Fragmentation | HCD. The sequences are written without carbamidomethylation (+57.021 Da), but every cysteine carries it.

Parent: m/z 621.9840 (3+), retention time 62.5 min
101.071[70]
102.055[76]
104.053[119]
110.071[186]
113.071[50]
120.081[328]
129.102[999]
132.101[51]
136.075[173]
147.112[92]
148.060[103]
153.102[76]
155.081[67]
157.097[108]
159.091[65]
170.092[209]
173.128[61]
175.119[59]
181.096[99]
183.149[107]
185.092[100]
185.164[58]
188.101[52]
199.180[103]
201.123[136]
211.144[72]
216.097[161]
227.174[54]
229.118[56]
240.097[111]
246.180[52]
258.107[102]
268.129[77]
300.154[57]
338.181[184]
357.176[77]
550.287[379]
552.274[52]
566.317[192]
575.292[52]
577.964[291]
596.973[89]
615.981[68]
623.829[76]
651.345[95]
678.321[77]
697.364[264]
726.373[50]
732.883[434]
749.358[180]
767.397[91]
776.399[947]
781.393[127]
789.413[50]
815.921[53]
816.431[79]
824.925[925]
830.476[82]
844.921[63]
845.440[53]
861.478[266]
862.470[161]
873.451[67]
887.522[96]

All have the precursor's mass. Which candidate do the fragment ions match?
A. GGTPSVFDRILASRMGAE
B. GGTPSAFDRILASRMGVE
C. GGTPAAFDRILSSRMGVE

Chosen: B (GGTPSAFDRILASRMGVE). Match counts for b and y ions: 6 for A, 10 for B and 5 for C.

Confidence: confident, 99%
What each peak is: 148.060 = y1, 678.321 = y6, 749.358 = y7, 566.317 = y10^2, 623.829 = y11^2, 697.364 = y12^2, 732.883 = y13^2, 776.399 = y14^2, 824.925 = y15^2, 550.287 = y15^3, 216.097 = b3, 229.118 = y2-H2O, 767.397 = y14-H2O^2, 815.921 = y15-H2O^2, 188.101 = a3, 615.981 = p-H2O^3, 129.102 = int GV-CO, 157.097 = int GV, 185.092 = int PS, 199.180 = int IL-CO, 227.174 = int IL, 357.176 = int TPSA, 102.055 = imm. E, 104.053 = imm. M, 120.081 = imm. F